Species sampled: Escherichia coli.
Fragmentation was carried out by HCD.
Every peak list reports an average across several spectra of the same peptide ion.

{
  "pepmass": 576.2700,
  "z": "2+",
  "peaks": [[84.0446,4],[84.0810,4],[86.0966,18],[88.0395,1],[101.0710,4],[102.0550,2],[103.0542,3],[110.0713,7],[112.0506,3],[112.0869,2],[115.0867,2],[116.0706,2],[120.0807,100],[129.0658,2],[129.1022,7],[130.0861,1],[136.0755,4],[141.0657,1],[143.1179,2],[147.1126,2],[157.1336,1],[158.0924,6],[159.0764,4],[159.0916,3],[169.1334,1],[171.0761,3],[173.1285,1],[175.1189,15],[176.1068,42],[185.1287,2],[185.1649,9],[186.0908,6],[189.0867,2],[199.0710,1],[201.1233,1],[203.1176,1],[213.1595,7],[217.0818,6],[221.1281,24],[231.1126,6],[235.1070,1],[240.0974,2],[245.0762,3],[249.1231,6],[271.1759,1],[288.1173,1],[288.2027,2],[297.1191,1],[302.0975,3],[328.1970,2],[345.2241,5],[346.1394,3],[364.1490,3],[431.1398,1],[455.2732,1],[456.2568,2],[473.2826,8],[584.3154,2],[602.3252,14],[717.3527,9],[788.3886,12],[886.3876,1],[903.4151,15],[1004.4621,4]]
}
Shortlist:
#1 FTDADEQGLR	0.99
Formula: C48H74N14O19
Explained intensity: 71%
Backbone bonds with an ion: 9 of 9
Residues whose order the peaks leave open: none
Marked peaks:
175.1189: y(1) +R
288.2027: y(2) +L
345.2241: y(3) +G
473.2826: y(4) +Q
602.3252: y(5) +E
717.3527: y(6) +D
788.3886: y(7) +A
903.4151: y(8) +D
1004.4621: y(9) +T
249.1231: b(2) +FT
364.1490: b(3) +D
158.0924: y(1)-NH3
271.1759: y(2)-NH3
328.1970: y(3)-NH3
455.2732: y(4)-H2O
456.2568: y(4)-NH3
584.3154: y(5)-H2O
886.3876: y(8)-NH3
231.1126: b(2)-H2O
346.1394: b(3)-H2O
221.1281: a(2)
186.0908: internal QG
189.0867: internal TD-CO
199.0710: internal TD-H2O
217.0818: internal TD
245.0762: internal DE
288.1173: internal TDA
302.0975: internal DAD
431.1398: internal DADE
84.0446: immonium E-H2O
86.0966: immonium L/I
88.0395: immonium D
101.0710: immonium Q
102.0550: immonium E
112.0869: immonium R-NH3
120.0807: immonium F